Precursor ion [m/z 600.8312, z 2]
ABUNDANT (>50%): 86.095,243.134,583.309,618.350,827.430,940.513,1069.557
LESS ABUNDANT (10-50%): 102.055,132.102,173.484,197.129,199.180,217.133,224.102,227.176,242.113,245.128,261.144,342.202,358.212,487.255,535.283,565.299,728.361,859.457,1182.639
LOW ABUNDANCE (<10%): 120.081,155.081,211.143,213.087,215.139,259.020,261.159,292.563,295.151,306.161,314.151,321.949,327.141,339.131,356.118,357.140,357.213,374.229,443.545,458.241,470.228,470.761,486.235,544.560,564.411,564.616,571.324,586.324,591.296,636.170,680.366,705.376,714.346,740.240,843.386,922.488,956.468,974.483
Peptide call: LIDPGSPFLEL
ID confidence: 0.99
Formula: C57H89N11O17 | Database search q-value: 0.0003
Assigned peaks:
m/z 132.102: y1
m/z 261.144: y2
m/z 374.229: y3
m/z 618.350: y5
m/z 705.376: y6
m/z 859.457: y8
m/z 974.483: y9
m/z 227.176: b2
m/z 342.202: b3
m/z 583.309: b6
m/z 680.366: b7
m/z 827.430: b8
m/z 940.513: b9
m/z 1069.557: b10
m/z 243.134: y2-H2O
m/z 956.468: y9-H2O
m/z 565.299: b6-H2O
m/z 199.180: a2
m/z 155.081: int(PG)
m/z 213.087: int(DP)
m/z 217.133: int(PF-CO)
m/z 224.102: int(PGS-H2O)
m/z 242.113: int(PGS)
m/z 245.128: int(PF)
m/z 261.159: int(FL)
m/z 357.140: int(DPGS)
m/z 358.212: int(PFL)
m/z 486.235: int(PGSPF)
m/z 487.255: int(PFLE)
m/z 86.095: L/I immonium
m/z 102.055: E immonium
m/z 120.081: F immonium

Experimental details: Material from Homo sapiens was analysed. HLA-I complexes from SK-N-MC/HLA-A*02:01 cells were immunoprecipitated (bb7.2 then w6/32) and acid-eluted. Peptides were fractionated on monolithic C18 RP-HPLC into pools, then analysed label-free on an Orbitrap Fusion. Experimental condition: run type: fraction series; strain: SK-N-MC expressing HLA-A*02:01; material: cells; health: Ewing sarcoma; treatment: untreated; extract: HLA class I peptides (bb7.2 immunoprecipitation); fraction: 1. No digest: the peptides were measured without adding a protease. Mass spectrometer: Orbitrap Fusion.